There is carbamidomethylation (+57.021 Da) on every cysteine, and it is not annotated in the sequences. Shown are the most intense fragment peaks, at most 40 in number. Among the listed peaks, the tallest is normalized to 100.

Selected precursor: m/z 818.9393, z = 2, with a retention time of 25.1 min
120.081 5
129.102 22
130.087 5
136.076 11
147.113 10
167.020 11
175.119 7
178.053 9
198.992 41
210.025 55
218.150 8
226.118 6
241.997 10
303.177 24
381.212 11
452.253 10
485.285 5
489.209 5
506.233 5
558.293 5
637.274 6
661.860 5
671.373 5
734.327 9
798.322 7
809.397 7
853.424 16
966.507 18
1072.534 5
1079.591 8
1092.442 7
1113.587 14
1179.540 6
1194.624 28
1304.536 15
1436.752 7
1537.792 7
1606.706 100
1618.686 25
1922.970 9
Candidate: VTNKDIICQIAYAK
Estimated confidence: 99%
Elemental formula: C72H121N19O22S | Monoisotopic mass: 1635.8654 Da | Mass error: -0.8 ppm | Share of listed intensity explained: 32% | Cleavages seen: 12 of 13 | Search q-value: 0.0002 | Organism: Acanthamoeba castellanii | Residues the ladder does not order: C8-Q9
Explained peaks:
120.081 5 ?
129.102 22 y(1)-18
130.087 5 y(1)-17
136.076 11 imm Y
147.113 10 y(1)
167.020 11 ?
175.119 7 ?
178.053 9 ?
198.992 41 ?
210.025 55 ?
218.150 8 y(2)
226.118 6 ?
241.997 10 ?
303.177 24 ?
381.212 11 y(3)
452.253 10 y(4)
485.285 5 ?
489.209 5 ?
506.233 5 ?
558.293 5 b(5)
637.274 6 ?
661.860 5 y(11)^2+
671.373 5 b(6)
734.327 9 ?
798.322 7 ?
809.397 7 ?
853.424 16 y(7)
966.507 18 y(8)
1072.534 5 b(9)
1079.591 8 y(9)
1092.442 7 ?
1113.587 14 ?
1179.540 6 ?
1194.624 28 y(10)
1304.536 15 ?
1436.752 7 y(12)
1537.792 7 y(13)
1606.706 100 ?
1618.686 25 ?
1922.970 9 ?

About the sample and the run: Sampled organism(s): Acanthamoeba castellanii str. Neff. The sample: strain: Neff; material: purified mature cyst walls. Proteins were proteolysed with trypsin.